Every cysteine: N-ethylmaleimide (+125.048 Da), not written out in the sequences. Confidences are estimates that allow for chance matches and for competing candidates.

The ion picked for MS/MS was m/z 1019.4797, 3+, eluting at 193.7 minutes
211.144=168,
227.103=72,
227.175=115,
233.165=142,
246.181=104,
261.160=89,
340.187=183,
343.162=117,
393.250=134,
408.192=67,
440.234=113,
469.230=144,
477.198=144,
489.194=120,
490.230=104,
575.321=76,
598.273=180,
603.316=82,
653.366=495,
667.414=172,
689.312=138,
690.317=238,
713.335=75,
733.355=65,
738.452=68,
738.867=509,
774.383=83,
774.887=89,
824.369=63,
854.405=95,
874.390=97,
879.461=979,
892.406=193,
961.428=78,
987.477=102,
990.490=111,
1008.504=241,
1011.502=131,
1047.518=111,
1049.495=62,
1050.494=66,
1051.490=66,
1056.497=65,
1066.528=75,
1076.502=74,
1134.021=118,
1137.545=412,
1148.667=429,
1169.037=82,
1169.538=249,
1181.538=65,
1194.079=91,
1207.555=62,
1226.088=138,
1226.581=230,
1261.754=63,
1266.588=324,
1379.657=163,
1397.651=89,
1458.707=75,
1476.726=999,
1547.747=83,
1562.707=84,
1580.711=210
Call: NSPTYDTLSLDTSNAPLEEEPEPYFVK, highly likely
Monoisotopic mass: 3055.4186 Da
Cleavages seen: 11 of 26
Fragment ions: int PL 211.144, int EP 227.103, y2 246.181, int PLE 340.187, y3 393.250, int PYF 408.192, y7++ 440.234, int PLEE 469.230, int PTYD 477.198, int PLEEE 598.273, y5 653.366, int PEPYFV 733.355, y12++ 738.867, y13++ 774.383, y13++ 13C 774.887, b8-H2O 874.390, y7 879.461, b8 892.406, b9-H2O 961.428, y8-H2O 990.490, y8 1008.504, y9 1137.545, b11 1207.555, y10 1266.588, y12-H2O 1458.707, y12 1476.726, b15-H2O 1562.707, b15 1580.711

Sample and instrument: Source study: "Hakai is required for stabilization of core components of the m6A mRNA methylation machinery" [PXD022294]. Taxonomy: Drosophila melanogaster. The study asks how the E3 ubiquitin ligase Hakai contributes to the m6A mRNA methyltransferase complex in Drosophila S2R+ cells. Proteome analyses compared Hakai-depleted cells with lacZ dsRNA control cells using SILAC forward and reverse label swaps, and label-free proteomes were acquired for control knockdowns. Experimental condition: strain: S2R+; material: cells; genotype: control knockdown (lacZ dsRNA). The enzyme used for digestion was trypsin. Setup: Q Exactive Plus, HCD.